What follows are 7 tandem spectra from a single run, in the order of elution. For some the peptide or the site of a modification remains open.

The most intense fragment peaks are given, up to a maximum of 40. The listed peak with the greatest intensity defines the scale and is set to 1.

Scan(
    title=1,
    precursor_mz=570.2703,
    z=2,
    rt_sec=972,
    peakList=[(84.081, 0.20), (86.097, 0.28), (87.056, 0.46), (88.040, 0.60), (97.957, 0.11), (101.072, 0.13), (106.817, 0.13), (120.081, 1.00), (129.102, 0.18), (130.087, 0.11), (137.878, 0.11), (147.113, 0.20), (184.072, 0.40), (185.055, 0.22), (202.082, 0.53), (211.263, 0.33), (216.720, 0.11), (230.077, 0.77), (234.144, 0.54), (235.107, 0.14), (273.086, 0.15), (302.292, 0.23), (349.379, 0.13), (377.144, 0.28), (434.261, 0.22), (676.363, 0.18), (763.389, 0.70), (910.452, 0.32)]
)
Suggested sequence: NDFSNQSISK
Confidence: 95%
Order taken from the database: N1-D2, N5-Q6, S7-I8
Peak assignments:
- 84.081: Imm-K-NH3
- 86.097: Imm-L/I
- 87.056: a1
- 88.040: Imm-D
- 101.072: Imm-Q
- 120.081: Imm-F
- 129.102: y1-H2O
- 130.087: y1-NH3
- 147.113: y1
- 202.082: a2
- 230.077: b2
- 234.144: y2
- 235.107: FS internal
- 377.144: b3
- 434.261: y4
- 676.363: y6
- 763.389: y7
- 910.452: y8

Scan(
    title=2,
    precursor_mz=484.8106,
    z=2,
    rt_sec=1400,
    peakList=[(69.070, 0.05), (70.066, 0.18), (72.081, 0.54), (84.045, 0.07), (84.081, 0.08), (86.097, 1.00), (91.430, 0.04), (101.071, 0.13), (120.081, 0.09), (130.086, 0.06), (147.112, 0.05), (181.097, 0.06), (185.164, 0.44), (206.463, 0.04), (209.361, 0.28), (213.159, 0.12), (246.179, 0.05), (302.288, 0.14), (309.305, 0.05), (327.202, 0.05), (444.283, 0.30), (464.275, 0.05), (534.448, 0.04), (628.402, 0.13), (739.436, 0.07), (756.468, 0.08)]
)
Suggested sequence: IVQALPTVK
Confidence: 80%
Next best: another sequence or form (20%)
Peak assignments:
- 70.066: Imm-P
- 72.081: Imm-V
- 84.045: Imm-Q-NH3
- 84.081: Imm-K-NH3
- 86.097: Imm-L/I
- 101.071: Imm-Q
- 130.086: y1-NH3
- 147.112: y1
- 185.164: a2
- 213.159: b2
- 246.179: y2
- 444.283: y4
- 628.402: y6
- 739.436: y7-NH3
- 756.468: y7

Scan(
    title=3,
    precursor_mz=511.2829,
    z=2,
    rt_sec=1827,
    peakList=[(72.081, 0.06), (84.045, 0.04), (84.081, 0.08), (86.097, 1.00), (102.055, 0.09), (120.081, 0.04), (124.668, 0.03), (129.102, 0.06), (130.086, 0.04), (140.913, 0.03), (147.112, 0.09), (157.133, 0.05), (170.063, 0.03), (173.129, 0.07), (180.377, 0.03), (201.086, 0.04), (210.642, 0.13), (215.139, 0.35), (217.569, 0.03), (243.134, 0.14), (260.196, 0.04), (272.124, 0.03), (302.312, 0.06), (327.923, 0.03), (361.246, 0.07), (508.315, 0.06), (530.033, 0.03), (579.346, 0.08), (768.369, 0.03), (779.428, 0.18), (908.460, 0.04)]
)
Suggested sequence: LEAEAFTLK
Confidence: 99%
Order taken from the database: A3-E4
Peak assignments:
- 84.045: Imm-E-H2O
- 84.081: Imm-K-NH3
- 86.097: Imm-L/I
- 102.055: Imm-E
- 120.081: Imm-F
- 129.102: y1-H2O
- 130.086: y1-NH3
- 147.112: y1
- 201.086: EA internal
- 215.139: a2
- 243.134: b2
- 260.196: y2
- 272.124: AEA internal
- 361.246: y3
- 508.315: y4
- 579.346: y5
- 779.428: y7
- 908.460: y8

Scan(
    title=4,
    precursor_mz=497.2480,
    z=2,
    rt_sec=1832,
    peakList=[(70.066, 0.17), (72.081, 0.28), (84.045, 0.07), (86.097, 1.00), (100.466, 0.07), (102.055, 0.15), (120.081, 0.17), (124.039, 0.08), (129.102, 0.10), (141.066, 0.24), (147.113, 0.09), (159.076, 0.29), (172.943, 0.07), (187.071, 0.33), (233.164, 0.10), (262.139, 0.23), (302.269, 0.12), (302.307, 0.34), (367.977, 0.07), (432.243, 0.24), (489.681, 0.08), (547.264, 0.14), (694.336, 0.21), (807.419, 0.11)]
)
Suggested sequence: GELFDGIDK
Confidence: 98%
Order taken from the database: G1-E2, G6-I7
Peak assignments:
- 84.045: Imm-E-H2O
- 86.097: Imm-L/I
- 102.055: Imm-E
- 120.081: Imm-F
- 129.102: y1-H2O
- 147.113: y1
- 159.076: a2
- 187.071: b2
- 262.139: y2
- 432.243: y4
- 547.264: y5
- 694.336: y6
- 807.419: y7

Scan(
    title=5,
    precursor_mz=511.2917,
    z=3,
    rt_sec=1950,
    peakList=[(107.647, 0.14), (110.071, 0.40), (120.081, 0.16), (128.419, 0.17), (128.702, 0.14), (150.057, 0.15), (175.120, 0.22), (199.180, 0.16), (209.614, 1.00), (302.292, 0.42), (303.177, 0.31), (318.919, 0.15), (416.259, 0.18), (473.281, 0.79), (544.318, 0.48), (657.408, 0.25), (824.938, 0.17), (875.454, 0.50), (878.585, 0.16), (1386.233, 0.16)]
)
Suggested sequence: LLAHPDVELAGLGAR
Confidence: 90%
Order taken from the database: L1-E8, G13-A14
Peak assignments:
- 110.071: Imm-H
- 175.120: y1
- 199.180: a2
- 303.177: y3
- 416.259: y4
- 473.281: y5
- 544.318: y6
- 657.408: y7
- 875.454: b8

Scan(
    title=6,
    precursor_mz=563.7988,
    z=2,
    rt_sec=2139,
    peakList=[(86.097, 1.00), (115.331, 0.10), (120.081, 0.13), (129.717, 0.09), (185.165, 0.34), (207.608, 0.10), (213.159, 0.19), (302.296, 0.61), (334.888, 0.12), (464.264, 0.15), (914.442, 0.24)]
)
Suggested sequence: IVTSFDAFAR
Confidence: 60%
Next best: another sequence or form (40%)
Peak assignments:
- 86.097: Imm-L/I
- 120.081: Imm-F
- 185.165: a2
- 213.159: b2
- 464.264: y4
- 914.442: y8

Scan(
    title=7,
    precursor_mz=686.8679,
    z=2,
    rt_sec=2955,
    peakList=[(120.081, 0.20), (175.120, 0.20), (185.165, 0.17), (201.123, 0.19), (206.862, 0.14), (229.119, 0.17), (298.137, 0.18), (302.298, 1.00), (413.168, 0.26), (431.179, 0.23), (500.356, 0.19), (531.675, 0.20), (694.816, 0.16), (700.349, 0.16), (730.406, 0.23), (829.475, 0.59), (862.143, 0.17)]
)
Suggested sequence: LDDSIVDDIVLR
Confidence: 95%
Order taken from the database: L1-D2, D3-S4, I9-L11
Peak assignments:
- 175.120: y1
- 201.123: a2
- 229.119: b2
- 413.168: b4-H2O
- 431.179: b4
- 500.356: y4
- 730.406: y6
- 829.475: y7

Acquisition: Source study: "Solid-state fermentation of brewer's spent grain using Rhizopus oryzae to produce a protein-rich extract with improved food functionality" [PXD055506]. The study covers Hordeum vulgare and Rhizopus arrhizus. Brewer's spent grain, a brewing side stream, was fermented in solid state with the edible fungus Rhizopus oryzae to make a protein-rich extract for food use. Proteomics characterised the protein composition of raw and fermented spent grain and of protein extracts made from fermented and non-fermented grain, including different fermentation times. Proteins extracted in iST PreOmics Lyse buffer with focused ultrasonication, digested with the iST PreOmics kit; LC-MS/MS on a Q Exactive HF. Sample details: treatment: solid-state fermentation with Rhizopus oryzae; material: brewer's spent grain. Enzyme: trypsin. Precursors were fragmented using HCD; instrument: Q Exactive HF.